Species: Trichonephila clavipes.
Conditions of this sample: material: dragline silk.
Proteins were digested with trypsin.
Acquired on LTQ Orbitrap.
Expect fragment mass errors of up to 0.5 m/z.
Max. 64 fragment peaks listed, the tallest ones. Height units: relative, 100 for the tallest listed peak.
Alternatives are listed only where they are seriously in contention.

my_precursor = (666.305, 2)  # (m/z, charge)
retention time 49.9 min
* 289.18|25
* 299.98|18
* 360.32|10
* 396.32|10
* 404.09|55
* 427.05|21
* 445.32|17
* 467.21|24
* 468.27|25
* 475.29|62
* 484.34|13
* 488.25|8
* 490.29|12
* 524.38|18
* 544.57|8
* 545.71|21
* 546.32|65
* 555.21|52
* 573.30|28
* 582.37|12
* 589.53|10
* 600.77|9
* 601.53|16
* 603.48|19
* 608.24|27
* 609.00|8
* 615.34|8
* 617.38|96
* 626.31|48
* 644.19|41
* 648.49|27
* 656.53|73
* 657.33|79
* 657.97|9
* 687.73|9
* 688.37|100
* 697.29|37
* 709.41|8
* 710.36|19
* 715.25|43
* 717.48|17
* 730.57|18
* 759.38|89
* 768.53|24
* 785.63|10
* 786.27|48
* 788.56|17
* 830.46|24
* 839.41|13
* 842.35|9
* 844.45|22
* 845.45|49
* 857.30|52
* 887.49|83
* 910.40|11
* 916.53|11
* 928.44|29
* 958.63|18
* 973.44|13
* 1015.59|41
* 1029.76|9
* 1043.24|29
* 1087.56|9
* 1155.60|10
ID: GGDSGAGAAAAAADGGR
Estimated confidence: 99%
Formula: C50H82N20O23; Monoisotopic mass: 1330.5862 Da; Explained intensity: 65%; From protein: Major ampullate spidroin 3B variant 3 (MaSp3B3, A0A8X6WIM3); Position in protein: 1764-1780; Neutral mass: 1330.595 Da; Order taken from the database: G1-S4, G15-R17
Peak assignments: 688.37 is y8, 617.38 is y7, 759.38 is y9, 887.49 is y11, 657.33 is precursor-H2O++, 546.32 is y6, 475.29 is y5, 404.09 is y4, 857.30 is b12, 555.21 is b8-H2O, 626.31 is b9-H2O, 786.27 is b11, 715.25 is b10, 1015.59 is y13, 644.19 is b9, 697.29 is b10-H2O, 928.44 is b13, 573.30 is b8, 289.18 is y3, 830.46 is y10, 427.05 is b6-H2O, 958.63 is y12, 445.32 is b6, 484.34 is b7-H2O, 839.41 is b12-H2O, 910.40 is b13-H2O